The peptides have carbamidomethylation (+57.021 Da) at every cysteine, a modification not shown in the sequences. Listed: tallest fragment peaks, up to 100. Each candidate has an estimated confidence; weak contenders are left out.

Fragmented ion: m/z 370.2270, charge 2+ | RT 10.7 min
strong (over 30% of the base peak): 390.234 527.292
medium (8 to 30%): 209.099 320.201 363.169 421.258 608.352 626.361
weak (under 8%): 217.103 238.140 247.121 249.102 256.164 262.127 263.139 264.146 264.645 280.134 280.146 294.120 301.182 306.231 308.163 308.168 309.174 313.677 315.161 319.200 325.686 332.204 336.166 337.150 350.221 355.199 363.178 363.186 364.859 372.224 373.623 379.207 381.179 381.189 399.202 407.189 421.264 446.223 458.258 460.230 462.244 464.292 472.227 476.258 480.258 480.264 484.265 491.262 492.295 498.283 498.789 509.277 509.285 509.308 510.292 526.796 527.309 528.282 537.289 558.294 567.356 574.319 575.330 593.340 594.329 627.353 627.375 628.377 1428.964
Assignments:
527.292: y5+
390.234: y4+
626.361: y6+
608.352: y6-H2O+
421.258: b4+
301.182: y3-H2O+
381.189: int HAAT
264.146: y5++
492.295: b5+
332.204: b3-H2O+
379.207: int VHAA
593.340: b6+
575.330: b6-H2O+
319.200: y3+
372.224: y4-H2O+
350.221: b3+
509.285: y5-H2O+
Peptide matches: {"LVHAATK": 0.99}
Modified residues: none
Formula: C33H58N10O9
Share of listed intensity explained: 51%
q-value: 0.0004
Observed mass: 738.439 Da
Residues the ladder does not order: none

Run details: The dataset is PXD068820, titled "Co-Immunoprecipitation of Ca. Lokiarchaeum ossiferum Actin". The sample was obtained from Candidatus Lokiarchaeum ossiferum. For digestion, trypsin was used. The mass spectrometer used for acquisition was timsTOF HT.